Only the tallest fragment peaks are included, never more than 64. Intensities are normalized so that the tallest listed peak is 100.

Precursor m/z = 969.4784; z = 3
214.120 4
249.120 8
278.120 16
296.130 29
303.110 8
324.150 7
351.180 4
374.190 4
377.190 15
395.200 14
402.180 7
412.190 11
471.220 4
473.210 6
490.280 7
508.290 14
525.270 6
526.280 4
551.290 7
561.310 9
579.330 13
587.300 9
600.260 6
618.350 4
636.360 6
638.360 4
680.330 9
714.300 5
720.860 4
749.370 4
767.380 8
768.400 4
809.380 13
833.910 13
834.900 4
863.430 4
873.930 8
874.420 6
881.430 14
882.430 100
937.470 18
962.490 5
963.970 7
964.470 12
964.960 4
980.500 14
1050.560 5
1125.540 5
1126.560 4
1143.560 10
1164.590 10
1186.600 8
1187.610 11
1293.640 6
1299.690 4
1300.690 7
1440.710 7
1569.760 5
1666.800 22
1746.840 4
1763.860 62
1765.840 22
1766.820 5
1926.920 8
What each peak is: NV internal = 214.120, b3-H2O = 278.120, b3 = 296.130, GMN internal = 303.110, b4-H2O = 377.190, b4 = 395.200, GMNV internal = 402.180, PPEF internal = 471.220, b5-H2O = 490.280, b5 = 508.290, y4 = 551.290, b6-H2O = 561.310, b6 = 579.330, y5 = 680.330, y11++ = 720.860, b8-H2O = 749.370, b8 = 767.380, y6 = 809.380, y13++ = 833.910, b9-H2O = 863.430, y14-NH3++ = 873.930, b9 = 881.430, y14++ = 882.430, y7 = 937.470, b10-H2O = 962.490, y15++ = 963.970, y15++ isotope = 964.470, b10 = 980.500, y8 = 1050.560, b11-H2O = 1125.540, b11 = 1143.560, y9 = 1164.590, y10 = 1293.640, y11 = 1440.710, y12 = 1569.760, y13 = 1666.800, y14-NH3 = 1746.840, y14 = 1763.860, y15 = 1926.920
Interpretation: GHTVLAGMNVYPPEFENIKEEYNVR (confident)
Molecular formula: C130H196N34O40S; Precursor error: +2.2 ppm; Intensity explained: 76%; Taxon: Rattus norvegicus; Observed mass: 2905.413 Da; Residues whose order the peaks leave open: G1-T3, G7-M8, Y22-R25

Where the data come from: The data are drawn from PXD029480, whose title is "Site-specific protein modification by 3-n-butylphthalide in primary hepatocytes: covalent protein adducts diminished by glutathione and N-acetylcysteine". Organism: Rattus norvegicus. The study compares the hepatotoxicity of 3-n-butylphthalide and its major metabolites in primary human and rat hepatocytes, and maps covalent protein adducts formed by the reactive metabolite 3-OH-NBP. It also tests whether glutathione or N-acetylcysteine reduces these adducts. The single deposited run appears to be a control sample from rat hepatocytes. Protein digestion was performed with trypsin. Acquired on Q Exactive HF-X.